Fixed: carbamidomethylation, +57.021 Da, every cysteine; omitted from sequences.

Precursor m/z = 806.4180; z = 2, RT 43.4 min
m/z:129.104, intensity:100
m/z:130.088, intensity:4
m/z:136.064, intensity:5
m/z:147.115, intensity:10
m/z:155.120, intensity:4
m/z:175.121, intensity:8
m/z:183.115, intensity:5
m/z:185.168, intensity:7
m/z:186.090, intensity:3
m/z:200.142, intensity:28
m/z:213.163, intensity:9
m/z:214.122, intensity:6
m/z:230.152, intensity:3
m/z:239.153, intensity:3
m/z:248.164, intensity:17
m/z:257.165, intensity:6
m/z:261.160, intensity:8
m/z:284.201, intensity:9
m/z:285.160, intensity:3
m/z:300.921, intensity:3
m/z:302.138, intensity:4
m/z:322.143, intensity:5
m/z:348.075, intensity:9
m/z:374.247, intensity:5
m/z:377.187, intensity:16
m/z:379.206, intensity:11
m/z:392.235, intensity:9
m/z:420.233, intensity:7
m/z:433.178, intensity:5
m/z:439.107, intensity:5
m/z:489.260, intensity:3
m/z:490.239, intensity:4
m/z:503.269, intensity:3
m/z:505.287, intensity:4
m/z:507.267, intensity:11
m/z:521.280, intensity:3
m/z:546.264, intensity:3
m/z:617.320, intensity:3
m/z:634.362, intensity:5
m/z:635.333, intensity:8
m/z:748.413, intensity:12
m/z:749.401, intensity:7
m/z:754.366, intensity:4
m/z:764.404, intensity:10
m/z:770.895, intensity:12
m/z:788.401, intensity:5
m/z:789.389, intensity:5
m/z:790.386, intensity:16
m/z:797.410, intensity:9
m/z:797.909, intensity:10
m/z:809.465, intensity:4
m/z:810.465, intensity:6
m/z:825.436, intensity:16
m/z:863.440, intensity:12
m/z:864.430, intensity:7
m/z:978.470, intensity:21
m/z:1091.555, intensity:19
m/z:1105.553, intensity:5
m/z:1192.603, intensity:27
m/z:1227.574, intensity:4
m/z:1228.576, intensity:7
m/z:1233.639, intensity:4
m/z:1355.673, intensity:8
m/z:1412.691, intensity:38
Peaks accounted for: 147.115 y1 +K | 248.164 y2 +T | 379.206 y3 +M | 507.267 y4 +Q | 635.333 y5 +Q | 748.413 y6 +L | 863.440 y7 +D | 978.470 y8 +D | 1091.555 y9 +L | 1192.603 y10 +T | 1355.673 y11 +Y | 1412.691 y12 +G | 770.895 y13++ +K | 200.142 b2 +AK | 257.165 b3 +G | 420.233 b4 +Y | 521.280 b5 +T | 634.362 b6 +L | 864.430 b8 +DD | 489.260 b9++ +L | 1233.639 b11 +QQ | 617.320 b11++ | 129.104 y1-H2O | 130.088 y1-NH3 | 230.152 y2-H2O | 490.239 y4-NH3 | 183.115 b2-NH3 | 239.153 b3-H2O | 503.269 b5-H2O | 392.235 a4 | 797.410 precursor-H2O++ | 797.909 precursor-NH3++ | 322.143 internal-GYT
Candidates, best first:
  AKGYTLDDLQQMTK (99%)
Mods: none | Chemical formula: C69H114N18O24S | Theoretical neutral mass: 1610.7974 Da | Bond coverage: 13 of 13

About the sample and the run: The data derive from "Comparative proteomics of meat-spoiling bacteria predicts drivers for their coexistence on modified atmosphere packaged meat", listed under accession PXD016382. The sample: material: bacterial cells; medium: meat simulation medium; time: exponential growth phase. Peptides were generated by digestion with trypsin. Spectra were acquired by HCD fragmentation; the instrument was Q Exactive HF-X.